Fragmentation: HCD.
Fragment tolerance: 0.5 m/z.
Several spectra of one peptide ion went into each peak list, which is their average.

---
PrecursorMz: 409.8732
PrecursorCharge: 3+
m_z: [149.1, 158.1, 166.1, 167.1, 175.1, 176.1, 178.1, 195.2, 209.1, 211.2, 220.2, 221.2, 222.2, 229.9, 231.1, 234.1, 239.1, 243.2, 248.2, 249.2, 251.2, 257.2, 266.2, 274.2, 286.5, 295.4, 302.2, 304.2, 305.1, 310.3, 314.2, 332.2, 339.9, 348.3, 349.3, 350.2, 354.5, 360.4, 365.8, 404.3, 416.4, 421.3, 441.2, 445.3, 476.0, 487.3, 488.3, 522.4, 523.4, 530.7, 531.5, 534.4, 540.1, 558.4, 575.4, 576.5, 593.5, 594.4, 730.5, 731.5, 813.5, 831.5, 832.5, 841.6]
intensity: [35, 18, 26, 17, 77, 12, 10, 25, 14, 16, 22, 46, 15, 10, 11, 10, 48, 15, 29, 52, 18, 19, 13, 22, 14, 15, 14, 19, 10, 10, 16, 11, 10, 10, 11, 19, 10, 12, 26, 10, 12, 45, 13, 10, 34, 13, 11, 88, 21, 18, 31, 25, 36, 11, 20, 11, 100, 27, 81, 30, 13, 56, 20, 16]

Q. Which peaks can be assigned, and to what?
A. 175.1 [y1]; 274.2 [y2]; 421.3 [y3]; 522.4 [y4]; 593.5 [y5]; 730.5 [y6]; 365.8 [y6²⁺]; 831.5 [y7]; 416.4 [y7²⁺]; 523.4 [y4+i]; 594.4 [y5+i]; 731.5 [y6+i]; 832.5 [y7+i]

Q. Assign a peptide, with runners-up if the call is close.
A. MQHTHATFVR - confident, 99%

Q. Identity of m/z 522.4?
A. m/z 522.4 = y4; the last 4 residues (TFVR), charge 1+.

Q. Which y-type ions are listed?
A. y1, y2, y3, y4, y5, y6 and y7.

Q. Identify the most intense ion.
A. The m/z 593.5 peak is y5, meaning the last 5 residues (ATFVR), charge 1+.